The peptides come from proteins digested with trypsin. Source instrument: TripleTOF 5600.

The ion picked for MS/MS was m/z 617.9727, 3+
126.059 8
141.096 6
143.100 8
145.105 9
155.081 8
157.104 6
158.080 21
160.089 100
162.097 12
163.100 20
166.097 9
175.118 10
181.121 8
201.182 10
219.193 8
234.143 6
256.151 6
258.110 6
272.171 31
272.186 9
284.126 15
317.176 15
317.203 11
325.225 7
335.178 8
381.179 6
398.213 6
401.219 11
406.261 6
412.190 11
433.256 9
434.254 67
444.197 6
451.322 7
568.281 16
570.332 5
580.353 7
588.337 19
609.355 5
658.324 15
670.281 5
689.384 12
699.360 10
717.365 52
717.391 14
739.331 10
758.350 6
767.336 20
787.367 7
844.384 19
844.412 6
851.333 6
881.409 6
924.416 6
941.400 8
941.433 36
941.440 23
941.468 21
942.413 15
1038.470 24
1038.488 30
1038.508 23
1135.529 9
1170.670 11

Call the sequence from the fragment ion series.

The neutral mass calculated from the precursor m/z 617.9727 and charge 3+ is 1850.896 Da.

y series from the C-terminal end, starting value H2O + H+ (19.018):
y1 175.118: +156.100 = R
y2 272.171: +97.053 = P
y3 401.219: +129.048 = E
y5 658.324: +257.105 = a gap, perhaps A + W, or E + Q
y6 787.367: +129.043 = E
y7 844.384: +57.017 = G
y8 941.433: +97.049 = P
y9 1038.488: +97.055 = P
y10 1135.529: +97.041 = P
The gap from the last y ion to the whole peptide (MH+) is 716.37, which corresponds to unidentified residues

Beginning at a proton (1.007), read the b ions from the N-terminus:
b1 434.254: +433.247 = E with the terminal +304.21
b3 588.337: +154.083 = a gap, perhaps G + P
b4 717.365: +129.028 = E

Result: (itraq8)-E[gap 154.083]EPPPGE[gap 257.105]EPR, incomplete where a mass is shown.

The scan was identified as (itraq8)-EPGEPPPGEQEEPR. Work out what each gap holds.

- PG: calculated 154.074, observed 154.083
- QE: calculated 257.101, observed 257.105
The whole peptide comes to 1850.895 Da, against 1850.896 measured.

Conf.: 99%
Assignments: 175.118 y1, 272.171 y2, 401.219 y3, 658.324 y5, 787.367 y6, 844.384 y7, 941.433 y8, 1038.488 y9, 1135.529 y10, 568.281 y10(2+), 434.254 b1, 588.337 b3, 717.365 b4, 924.416 y8-NH3, 699.360 b4-H2O, 406.261 a1, 689.384 a4, 284.126 internal PGE, 381.179 internal PGEP